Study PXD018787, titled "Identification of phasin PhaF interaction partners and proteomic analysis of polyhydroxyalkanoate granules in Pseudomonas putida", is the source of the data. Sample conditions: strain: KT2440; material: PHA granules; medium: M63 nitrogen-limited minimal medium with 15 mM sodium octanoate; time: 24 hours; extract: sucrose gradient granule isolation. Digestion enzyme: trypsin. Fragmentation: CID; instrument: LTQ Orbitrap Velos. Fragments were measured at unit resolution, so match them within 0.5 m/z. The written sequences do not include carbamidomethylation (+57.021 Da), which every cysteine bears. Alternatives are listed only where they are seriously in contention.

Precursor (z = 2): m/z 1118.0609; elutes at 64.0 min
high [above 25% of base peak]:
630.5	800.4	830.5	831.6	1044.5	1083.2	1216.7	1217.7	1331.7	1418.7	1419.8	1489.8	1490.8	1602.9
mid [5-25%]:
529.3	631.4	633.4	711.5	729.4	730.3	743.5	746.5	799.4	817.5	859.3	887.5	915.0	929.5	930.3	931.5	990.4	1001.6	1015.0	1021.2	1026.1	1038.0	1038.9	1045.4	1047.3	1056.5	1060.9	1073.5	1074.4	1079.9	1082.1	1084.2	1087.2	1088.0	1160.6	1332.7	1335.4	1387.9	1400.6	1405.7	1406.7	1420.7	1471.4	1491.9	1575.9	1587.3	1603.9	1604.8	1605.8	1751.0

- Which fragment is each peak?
  529.3 (y4); 630.5 (y5); 743.5 (y6); 830.5 (y7); 929.5 (y8); 1216.7 (y11); 1331.7 (y12); 1418.7 (y13); 1489.8 (y14); 1602.9 (y15); 1047.3 (y19²⁺); 633.4 (b6); 746.5 (b7); 817.5 (b8); 1405.7 (b14); 729.4 (b7-NH3); 799.4 (b8-H2O); 800.4 (b8-NH3); 887.5 (b9-NH3); 631.4 (y5+i); 730.3 (b7-NH3+i); 831.6 (y7+i); 1217.7 (y11+i); 1332.7 (y12+i); 1406.7 (b14+i); 1419.8 (y13+i); 1490.8 (y14+i); 1603.9 (y15+i)

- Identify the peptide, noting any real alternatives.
  AANQTFLASDGDDVSLTQLLR (confidence 99%)

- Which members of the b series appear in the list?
  b6, b7, b8 and b14.

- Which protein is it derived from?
  UDP-sugar epimerase (wbpV, Q88LX4), residues 227 to 247.

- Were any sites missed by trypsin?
  None present.

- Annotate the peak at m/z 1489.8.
  The m/z 1489.8 peak is y14, meaning the last 14 residues (ASDGDDVSLTQLLR), charge 1+.